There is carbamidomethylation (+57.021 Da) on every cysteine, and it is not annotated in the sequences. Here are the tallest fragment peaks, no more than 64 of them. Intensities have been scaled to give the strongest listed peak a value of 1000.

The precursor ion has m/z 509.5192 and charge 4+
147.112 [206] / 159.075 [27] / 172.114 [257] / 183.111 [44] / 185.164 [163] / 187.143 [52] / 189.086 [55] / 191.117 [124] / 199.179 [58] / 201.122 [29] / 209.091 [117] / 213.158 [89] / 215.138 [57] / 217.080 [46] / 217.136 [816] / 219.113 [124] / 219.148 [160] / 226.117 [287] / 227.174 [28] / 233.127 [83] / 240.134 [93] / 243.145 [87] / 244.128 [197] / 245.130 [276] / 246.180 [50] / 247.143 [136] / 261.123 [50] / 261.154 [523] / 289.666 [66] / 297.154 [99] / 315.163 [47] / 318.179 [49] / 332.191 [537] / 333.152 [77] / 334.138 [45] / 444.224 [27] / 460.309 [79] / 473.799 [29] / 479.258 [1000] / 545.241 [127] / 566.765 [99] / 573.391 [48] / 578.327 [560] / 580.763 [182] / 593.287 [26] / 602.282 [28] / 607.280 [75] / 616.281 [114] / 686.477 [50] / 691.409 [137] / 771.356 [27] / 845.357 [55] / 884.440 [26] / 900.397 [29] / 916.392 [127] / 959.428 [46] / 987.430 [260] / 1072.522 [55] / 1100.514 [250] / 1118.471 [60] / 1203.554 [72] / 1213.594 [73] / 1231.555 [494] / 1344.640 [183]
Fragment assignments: 147.112 y1, 183.111 int LS-H2O, 185.164 int LV-CO, 189.086 int SE-CO, 191.117 int FA-CO, 199.179 int LL-CO, 201.122 int LS, 213.158 int LV, 217.080 int SE, 217.136 a2, 219.113 int FA, 219.148 int VF-CO, 227.174 int LL, 240.134 y4++, 243.145 y2-H2O, 244.128 y2-NH3, 245.130 b2, 247.143 int VF, 261.154 y2, 289.666 y5++, 315.163 y3-NH3, 318.179 int VFA, 332.191 y3, 333.152 int FAN, 479.258 y4, 545.241 b9++, 578.327 y5, 580.763 b10++, 607.280 b11-H2O++, 616.281 b11++, 691.409 y6, 1203.554 a11, 1231.555 b11, 1344.640 b12
Sequences that fit:
- MLSEDELRDAALLVFANK, probability 99%
PTMs: none
Formula: C89H147N23O29S
Precursor mass error: +1.0 ppm
Matched intensity: 73%
Cleavages seen: 10 of 17
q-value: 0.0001
Source protein: ADP-ribosylation factor (TRIADDRAFT_63238, B3RQZ1)
Protein positions: 110-127

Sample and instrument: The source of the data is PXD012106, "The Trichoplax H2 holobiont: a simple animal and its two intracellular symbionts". This sample is of Trichoplax sp. H2 origin. Recorded for this sample: material: whole animals. Digestion enzyme: trypsin. How were the spectra acquired? On Q Exactive, using HCD.